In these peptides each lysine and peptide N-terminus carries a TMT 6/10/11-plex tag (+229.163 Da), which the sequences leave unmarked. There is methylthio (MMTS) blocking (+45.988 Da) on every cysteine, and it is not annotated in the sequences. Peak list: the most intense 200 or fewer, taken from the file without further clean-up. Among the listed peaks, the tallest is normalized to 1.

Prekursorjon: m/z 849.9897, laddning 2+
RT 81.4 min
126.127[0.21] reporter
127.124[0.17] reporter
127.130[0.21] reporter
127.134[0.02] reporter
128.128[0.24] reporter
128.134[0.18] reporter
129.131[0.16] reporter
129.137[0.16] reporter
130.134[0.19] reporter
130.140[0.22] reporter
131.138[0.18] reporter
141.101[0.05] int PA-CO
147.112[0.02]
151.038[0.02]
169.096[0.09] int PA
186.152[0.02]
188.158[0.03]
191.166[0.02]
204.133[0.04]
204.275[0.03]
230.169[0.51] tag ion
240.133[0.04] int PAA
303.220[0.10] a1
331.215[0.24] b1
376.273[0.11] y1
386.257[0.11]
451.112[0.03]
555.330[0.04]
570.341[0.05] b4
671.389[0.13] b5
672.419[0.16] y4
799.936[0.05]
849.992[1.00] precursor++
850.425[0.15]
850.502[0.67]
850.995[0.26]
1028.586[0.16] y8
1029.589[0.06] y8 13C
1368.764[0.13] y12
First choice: TPAATPASTPAQK
Probability: 90%
PTMs: only the fixed ones
Molecular formula: C69[13C]8H129N17[15N]2O23
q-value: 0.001
Protein: DNA repair protein XRCC1 (Xrcc1, Q9ESZ0)
Location: 281-293
Protein's organism: Rattus norvegicus
Precursor neutral mass: 1697.965 Da
Stretches of unproven order: P2-A4, P6-T9, P10-Q12

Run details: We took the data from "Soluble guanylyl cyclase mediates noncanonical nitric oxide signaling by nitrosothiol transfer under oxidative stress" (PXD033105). The study covers Mus musculus and Rattus norvegicus. Peptides were generated by digestion with trypsin. Spectra from Q Exactive HF.